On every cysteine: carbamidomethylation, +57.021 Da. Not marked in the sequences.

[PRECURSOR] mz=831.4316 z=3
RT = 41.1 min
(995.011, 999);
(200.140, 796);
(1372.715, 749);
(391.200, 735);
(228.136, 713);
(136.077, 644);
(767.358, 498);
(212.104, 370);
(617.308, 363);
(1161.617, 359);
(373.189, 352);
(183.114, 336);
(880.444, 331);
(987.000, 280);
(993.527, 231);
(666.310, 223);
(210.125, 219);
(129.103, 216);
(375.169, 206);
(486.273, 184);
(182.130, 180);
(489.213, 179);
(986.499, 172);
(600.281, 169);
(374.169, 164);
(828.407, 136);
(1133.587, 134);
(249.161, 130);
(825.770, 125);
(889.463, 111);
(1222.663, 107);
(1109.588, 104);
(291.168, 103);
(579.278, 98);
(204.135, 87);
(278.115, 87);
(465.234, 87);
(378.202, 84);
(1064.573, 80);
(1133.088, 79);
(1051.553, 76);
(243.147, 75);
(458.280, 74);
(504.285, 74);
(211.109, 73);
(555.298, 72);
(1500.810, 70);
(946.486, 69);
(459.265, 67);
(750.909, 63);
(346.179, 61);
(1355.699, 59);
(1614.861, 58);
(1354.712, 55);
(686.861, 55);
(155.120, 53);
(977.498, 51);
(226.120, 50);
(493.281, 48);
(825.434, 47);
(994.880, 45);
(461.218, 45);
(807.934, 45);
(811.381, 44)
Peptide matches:
- QVYIPNYNKPNPALITSNSSSGK (confident, 99%)
PTMs: none
Chemical formula: C110H174N30O36
Mass error: +0.9 ppm
Bond coverage: 19 of 22
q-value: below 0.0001
Protein match: Metastasis-associated protein MTA3 (LOC113504993, A0A7E5WRR6)
Organism: Trichoplusia ni
Measured neutral mass: 2491.273 Da
Stretches of unproven order: Q1-V2, P10-N11, G22-K23
Fragment matches:
- 204.135: y2
- 291.168: y3
- 378.202: y4
- 465.234: y5
- 579.278: y6
- 666.310: y7
- 767.358: y8
- 880.444: y9
- 993.527: y10
- 1064.573: y11
- 1161.617: y12
- 1372.715: y14
- 686.861: y14²⁺
- 1500.810: y15
- 750.909: y15²⁺
- 1614.861: y16
- 807.934: y16²⁺
- 889.463: y17²⁺
- 946.486: y18²⁺
- 995.011: y19²⁺
- 1051.553: y20²⁺
- 1133.088: y21²⁺
- 228.136: b2
- 391.200: b3
- 504.285: b4
- 129.103: y1-H2O
- 1354.712: y14-H2O
- 1355.699: y14-NH3
- 986.499: y19-NH3²⁺
- 210.125: b2-H2O
- 211.109: b2-NH3
- 373.189: b3-H2O
- 374.169: b3-NH3
- 486.273: b4-H2O
- 200.140: a2
- 825.434: prec-H2O³⁺
- 212.104: internal PN
- 243.147: internal NK
- 278.115: internal NY
- 375.169: internal PNY
- 489.213: internal PNYN
- 493.281: internal PNPAL
- 617.308: internal PNYNK
- 136.077: immonium Y
- 825.770: prec-H2O³⁺ 13C
- 987.000: y19-NH3²⁺ 13C
- 1133.587: y21²⁺ 13C

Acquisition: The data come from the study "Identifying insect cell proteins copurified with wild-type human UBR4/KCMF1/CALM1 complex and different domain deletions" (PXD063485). Sample from Trichoplusia ni. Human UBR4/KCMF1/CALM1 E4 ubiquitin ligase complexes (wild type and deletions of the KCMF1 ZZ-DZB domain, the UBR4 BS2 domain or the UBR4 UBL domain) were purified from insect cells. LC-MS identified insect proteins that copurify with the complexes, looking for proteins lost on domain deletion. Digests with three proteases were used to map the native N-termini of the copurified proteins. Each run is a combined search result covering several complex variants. Conditions of this sample: strain: High Five cells; material: purified recombinant human UBR4/KCMF1/CALM1 complex with copurified insect proteins; extract: HisTrap affinity and size-exclusion purification. The protease used was trypsin. For these measurements the instrument was Orbitrap Exploris 480 and fragmentation was done by HCD.